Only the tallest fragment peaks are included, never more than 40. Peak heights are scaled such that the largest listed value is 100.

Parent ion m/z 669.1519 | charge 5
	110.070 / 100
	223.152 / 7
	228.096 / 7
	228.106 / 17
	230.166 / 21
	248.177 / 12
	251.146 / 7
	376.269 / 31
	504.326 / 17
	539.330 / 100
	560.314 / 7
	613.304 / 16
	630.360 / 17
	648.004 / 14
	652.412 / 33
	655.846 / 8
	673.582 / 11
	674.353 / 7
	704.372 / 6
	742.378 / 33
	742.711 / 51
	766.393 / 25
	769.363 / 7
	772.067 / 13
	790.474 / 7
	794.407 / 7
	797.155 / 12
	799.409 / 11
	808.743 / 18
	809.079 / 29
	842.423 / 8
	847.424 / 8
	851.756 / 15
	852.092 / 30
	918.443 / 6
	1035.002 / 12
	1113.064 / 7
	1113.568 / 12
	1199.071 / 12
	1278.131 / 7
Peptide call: [TMT6plex]-TTQNVK[TMT6plex]EPGRYTFEDAQEHIYK[TMT6plex] [90%]
Theoretical neutral mass: 3340.7660 Da
Mass error: -12.8 ppm
Explained intensity: 69%
Species: Mus musculus
Neutral mass: 3340.723 Da
Explained peaks: {"H immonium": 110.070, "internal HI-28": 223.152, "whole tag": 230.166, "internal HI": 251.146, "y1": 376.269, "y2": 539.330, "b3": 560.314, "b7^2": 630.360, "y3": 652.412, "b4": 674.353, "b15^3": 742.378, "b15^3 M+1": 742.711, "b17^3": 808.743, "b17^3 M+1": 809.079, "b18^3": 851.756, "b18^3 M+1": 852.092, "b15^2": 1113.064, "b15^2 M+1": 1113.568}

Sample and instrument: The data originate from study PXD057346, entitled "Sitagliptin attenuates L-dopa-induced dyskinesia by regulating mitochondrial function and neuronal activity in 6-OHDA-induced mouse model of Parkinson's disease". The sample was obtained from Mus musculus. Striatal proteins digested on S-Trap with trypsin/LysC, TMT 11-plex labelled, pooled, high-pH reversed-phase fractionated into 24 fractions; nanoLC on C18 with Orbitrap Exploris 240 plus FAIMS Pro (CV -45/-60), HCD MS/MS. Proteins were cut into peptides with trypsin. The instrument was Orbitrap Exploris 240, and the fragmentation method was HCD.